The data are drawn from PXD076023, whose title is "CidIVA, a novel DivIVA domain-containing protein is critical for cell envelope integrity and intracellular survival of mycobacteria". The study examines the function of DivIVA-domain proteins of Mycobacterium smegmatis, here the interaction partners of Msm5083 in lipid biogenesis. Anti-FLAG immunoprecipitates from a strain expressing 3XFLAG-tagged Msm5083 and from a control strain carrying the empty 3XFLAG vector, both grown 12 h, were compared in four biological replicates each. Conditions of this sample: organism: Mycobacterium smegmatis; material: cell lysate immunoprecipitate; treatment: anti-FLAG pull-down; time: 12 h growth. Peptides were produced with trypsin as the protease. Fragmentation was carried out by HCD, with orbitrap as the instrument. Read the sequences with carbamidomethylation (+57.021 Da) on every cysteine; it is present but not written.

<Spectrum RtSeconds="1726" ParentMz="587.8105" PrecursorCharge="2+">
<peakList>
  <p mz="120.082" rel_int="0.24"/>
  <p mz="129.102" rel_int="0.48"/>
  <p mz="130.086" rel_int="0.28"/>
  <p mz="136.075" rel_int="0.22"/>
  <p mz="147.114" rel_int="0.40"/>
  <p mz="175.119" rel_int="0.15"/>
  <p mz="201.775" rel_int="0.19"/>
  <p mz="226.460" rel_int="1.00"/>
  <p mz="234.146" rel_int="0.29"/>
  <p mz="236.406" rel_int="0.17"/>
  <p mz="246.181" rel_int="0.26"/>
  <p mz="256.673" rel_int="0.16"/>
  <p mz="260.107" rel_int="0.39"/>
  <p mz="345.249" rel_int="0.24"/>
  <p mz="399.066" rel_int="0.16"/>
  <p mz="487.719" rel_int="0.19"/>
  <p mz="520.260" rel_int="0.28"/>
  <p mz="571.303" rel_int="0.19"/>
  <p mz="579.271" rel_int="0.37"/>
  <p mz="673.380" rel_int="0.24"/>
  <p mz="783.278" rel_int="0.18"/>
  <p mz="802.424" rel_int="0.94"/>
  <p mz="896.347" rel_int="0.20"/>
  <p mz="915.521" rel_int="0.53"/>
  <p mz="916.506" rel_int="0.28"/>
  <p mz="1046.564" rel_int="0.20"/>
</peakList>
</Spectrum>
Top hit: AGMLENDVVVK (near certain)
Molecular formula: C50H87N13O17S
Calculated mass: 1173.6064 Da
Bonds covered: 7 of 10
Order taken from the database: A1-G2, N6-V8
Fragment matches:
y1: 147.114
y2: 246.181
y3: 345.249
y6: 673.380
y7: 802.424
y8: 915.521
y9: 1046.564
b3: 260.107
y1-H2O: 129.102
y1-NH3: 130.086